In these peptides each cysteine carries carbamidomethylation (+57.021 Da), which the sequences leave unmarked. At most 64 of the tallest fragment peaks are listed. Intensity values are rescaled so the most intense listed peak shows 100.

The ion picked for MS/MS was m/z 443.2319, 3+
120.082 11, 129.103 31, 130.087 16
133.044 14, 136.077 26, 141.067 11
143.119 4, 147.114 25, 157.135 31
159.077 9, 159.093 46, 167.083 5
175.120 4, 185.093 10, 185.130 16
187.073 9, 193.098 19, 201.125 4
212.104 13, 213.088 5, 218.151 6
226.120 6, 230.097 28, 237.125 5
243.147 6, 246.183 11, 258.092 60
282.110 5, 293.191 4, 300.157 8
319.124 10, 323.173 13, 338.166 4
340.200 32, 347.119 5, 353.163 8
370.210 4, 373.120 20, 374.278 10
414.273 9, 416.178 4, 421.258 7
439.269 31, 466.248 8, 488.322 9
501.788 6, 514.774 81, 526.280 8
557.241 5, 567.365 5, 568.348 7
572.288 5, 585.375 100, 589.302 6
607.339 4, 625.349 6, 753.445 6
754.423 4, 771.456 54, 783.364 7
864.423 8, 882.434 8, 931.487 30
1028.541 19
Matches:
1. IADPCWPNKVK [secure]
Modified residues: only the fixed ones; Elemental formula: C60H94N16O16S; Intensity explained: 79%; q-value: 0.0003; Termini: one end was not made by the enzyme; Order taken from the database: I1-A2
Ions assigned:
120.082 11 unknown, 129.103 31 y(1)-H2O, 130.087 16 y(1)-NH3
133.044 14 Imm-C(cam), 136.077 26 unknown, 141.067 11 unknown
143.119 4 unknown, 147.114 25 y(1), 157.135 31 a(2)
159.077 9 internal-AD-CO, 159.093 46 Imm-W, 167.083 5 unknown
175.120 4 unknown, 185.093 10 internal-DP-CO, 185.130 16 b(2)
187.073 9 internal-AD, 193.098 19 unknown, 201.125 4 unknown
212.104 13 internal-PN, 213.088 5 internal-DP, 218.151 6 unknown
226.120 6 unknown, 230.097 28 internal-PC-CO, 237.125 5 unknown
243.147 6 internal-NK, 246.183 11 y(2), 258.092 60 internal-PC
282.110 5 unknown, 293.191 4 y(5)^2, 300.157 8 b(3)
319.124 10 internal-CW-CO, 323.173 13 unknown, 338.166 4 unknown
340.200 32 internal-PNK, 347.119 5 internal-CW, 353.163 8 unknown
370.210 4 unknown, 373.120 20 internal-DPC, 374.278 10 y(3)
414.273 9 unknown, 416.178 4 unknown, 421.258 7 unknown
439.269 31 internal-PNKV, 466.248 8 y(7)^2, 488.322 9 y(4)
501.788 6 unknown, 514.774 81 y(8)^2, 526.280 8 internal-WPNK
557.241 5 b(5), 567.365 5 unknown, 568.348 7 y(5)-NH3
572.288 5 y(9)^2, 585.375 100 y(5), 589.302 6 unknown
607.339 4 unknown, 625.349 6 unknown, 753.445 6 unknown
754.423 4 y(6)-NH3, 771.456 54 y(6), 783.364 7 internal-PCWPNK
864.423 8 unknown, 882.434 8 unknown, 931.487 30 y(7)
1028.541 19 y(8)

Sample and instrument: The sample under study is from Candidatus Kuenenia stuttgartensis. The sample: run type: fraction series; strain: CSTR1; material: cell extract; extract: size exclusion fraction F17 (0.5 mL); fraction: F17. Peptides were produced with trypsin as the protease. Mass spectrometer Orbitrap Fusion, fragmentation HCD.